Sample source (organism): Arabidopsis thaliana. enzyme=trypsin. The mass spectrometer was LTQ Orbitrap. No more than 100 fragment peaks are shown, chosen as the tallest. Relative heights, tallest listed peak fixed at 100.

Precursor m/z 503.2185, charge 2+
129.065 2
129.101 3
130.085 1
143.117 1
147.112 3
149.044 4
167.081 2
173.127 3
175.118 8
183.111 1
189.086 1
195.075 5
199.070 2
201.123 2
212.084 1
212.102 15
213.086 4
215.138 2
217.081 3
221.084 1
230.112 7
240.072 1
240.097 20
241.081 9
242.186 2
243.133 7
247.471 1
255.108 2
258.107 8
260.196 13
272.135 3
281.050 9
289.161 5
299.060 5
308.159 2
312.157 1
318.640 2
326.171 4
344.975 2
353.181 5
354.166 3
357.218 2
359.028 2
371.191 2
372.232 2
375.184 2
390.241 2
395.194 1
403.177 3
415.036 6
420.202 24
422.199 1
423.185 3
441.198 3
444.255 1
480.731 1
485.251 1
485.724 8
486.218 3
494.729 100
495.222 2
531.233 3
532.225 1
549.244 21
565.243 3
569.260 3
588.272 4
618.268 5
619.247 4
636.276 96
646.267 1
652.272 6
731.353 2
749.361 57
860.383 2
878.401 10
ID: (-17.03)-QEISEM(+15.99)NR (confidence 90%)
Modifications: cyclisation to pyroglutamate on the N-terminus and oxidation on M6
Chemical formula: C39H64N12O17S
Calculated monoisotopic mass: 1004.4233 Da
Error: -0.9 ppm
Explained intensity: 10%
Backbone bonds with an ion: 5 of 7
Measured neutral mass: 1004.422 Da
Residues the ladder does not order: Q1-E2, E5-M6
Peak identities: y1 (175.118), a2 (213.086), b2 (241.081), y2-17 (272.135), y2 (289.161), a3 (326.171), b3 (354.166), b4-18 (423.185), b4 (441.198), y4 (565.243), y5-64 (588.272), y5 (652.272)